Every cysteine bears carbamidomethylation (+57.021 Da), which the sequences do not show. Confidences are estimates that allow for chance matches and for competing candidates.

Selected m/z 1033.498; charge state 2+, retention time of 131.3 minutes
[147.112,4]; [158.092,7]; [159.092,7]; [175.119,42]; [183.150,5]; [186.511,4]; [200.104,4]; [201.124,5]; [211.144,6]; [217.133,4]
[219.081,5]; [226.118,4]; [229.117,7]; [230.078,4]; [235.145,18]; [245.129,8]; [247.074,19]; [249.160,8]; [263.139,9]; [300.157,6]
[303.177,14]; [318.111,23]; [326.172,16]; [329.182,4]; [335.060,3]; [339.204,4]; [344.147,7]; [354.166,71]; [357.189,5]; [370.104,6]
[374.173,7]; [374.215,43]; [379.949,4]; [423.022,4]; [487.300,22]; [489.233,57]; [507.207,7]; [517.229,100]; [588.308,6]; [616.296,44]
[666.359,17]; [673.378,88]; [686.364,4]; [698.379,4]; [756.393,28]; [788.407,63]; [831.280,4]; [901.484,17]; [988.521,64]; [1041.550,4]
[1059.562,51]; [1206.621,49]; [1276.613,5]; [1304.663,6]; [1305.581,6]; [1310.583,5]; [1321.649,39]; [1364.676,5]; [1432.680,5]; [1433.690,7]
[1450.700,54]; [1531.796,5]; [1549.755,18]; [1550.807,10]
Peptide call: [Gln->pyro-Glu]-QELYVEDFASIDWLAQR
Estimated probability: 0.99
Modifications: cyclisation to pyroglutamate on the N-terminus
Formula: C95H136N22O30
Monoisotopic mass: 2064.9793 Da
Bond coverage: 14 of 16
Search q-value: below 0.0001
Source protein: Lanosterol synthase (LSS, P48449)
Position in protein: 261-277
Species: Homo sapiens
Order not shown by the fragments: Q1-L3
Peak identities: 158.092 = y1-17; 159.092 = imm. W; 175.119 = y1; 200.104 = internal AQ; 201.124 = internal SI; 229.117 = internal VE; 235.145 = internal YV-28; 263.139 = internal YV; 303.177 = y2; 326.172 = a3; 344.147 = internal VED; 354.166 = b3; 357.189 = y3-17; 374.215 = y3; 487.300 = y4; 489.233 = a4; 507.207 = internal YVED; 517.229 = b4; 616.296 = b5; 673.378 = y5; 788.407 = y6; 901.484 = y7; 988.521 = y8; 1041.550 = y9-18; 1059.562 = y9; 1206.621 = y10; 1321.649 = y11; 1432.680 = y12-18; 1433.690 = y12-18 isotope; 1450.700 = y12; 1549.755 = y13

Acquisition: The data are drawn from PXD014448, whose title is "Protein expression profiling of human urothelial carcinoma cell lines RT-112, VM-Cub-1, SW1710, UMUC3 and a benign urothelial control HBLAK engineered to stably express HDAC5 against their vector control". organism=Homo sapiens. The proteins underwent trypsin digestion. These are HCD spectra acquired on Q Exactive.